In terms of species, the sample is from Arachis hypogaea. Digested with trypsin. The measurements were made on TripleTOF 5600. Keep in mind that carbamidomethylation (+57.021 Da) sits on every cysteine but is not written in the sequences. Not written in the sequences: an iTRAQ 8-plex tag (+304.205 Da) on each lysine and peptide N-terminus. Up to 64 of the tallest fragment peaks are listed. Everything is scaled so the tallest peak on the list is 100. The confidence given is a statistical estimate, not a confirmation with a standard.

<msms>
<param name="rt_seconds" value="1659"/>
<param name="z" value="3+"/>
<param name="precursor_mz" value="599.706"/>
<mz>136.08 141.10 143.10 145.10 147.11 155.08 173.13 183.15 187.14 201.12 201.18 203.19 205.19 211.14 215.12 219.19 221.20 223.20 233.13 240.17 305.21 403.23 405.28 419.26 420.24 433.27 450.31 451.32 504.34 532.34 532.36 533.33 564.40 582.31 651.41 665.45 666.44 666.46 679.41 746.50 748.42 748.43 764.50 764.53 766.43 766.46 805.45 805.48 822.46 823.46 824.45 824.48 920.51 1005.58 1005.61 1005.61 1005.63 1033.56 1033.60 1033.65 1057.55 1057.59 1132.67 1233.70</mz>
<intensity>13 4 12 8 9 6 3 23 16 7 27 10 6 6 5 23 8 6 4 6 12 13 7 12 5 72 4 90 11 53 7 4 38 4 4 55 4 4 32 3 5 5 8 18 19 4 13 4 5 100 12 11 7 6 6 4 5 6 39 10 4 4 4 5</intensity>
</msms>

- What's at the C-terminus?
  Lysine, i.e. K.

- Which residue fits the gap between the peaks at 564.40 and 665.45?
  Subtraction gives 101.05, which matches the residue mass of threonine (T) (101.05).

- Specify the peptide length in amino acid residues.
  11 residues in total.

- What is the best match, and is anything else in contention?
  1. QVFSGPIVTLK: 99%

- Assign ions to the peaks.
  155.08 (int(GP)), 173.13 (int(VT-CO)), 183.15 (int(PI-CO)), 201.12 (int(VT)), 211.14 (int(PI)), 305.21 (intact tag), 405.28 (a_1), 433.27 (b_1), 451.32 (y_1), 504.34 (a_2), 532.34 (b_2), 564.40 (y_2), 651.41 (a_3), 665.45 (y_3), 679.41 (b_3), 746.50 (y_4-H2O), 748.43 (b_4-H2O), 764.53 (y_4), 766.43 (b_4), 805.45 (b_5-H2O), 823.46 (b_5), 920.51 (b_6), 1005.61 (a_7), 1033.60 (b_7), 1132.67 (b_8), 1233.70 (b_9)

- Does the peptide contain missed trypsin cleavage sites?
  Count: 0.

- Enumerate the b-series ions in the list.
  b1, b2, b3, b4, b5, b6, b7, b8 and b9.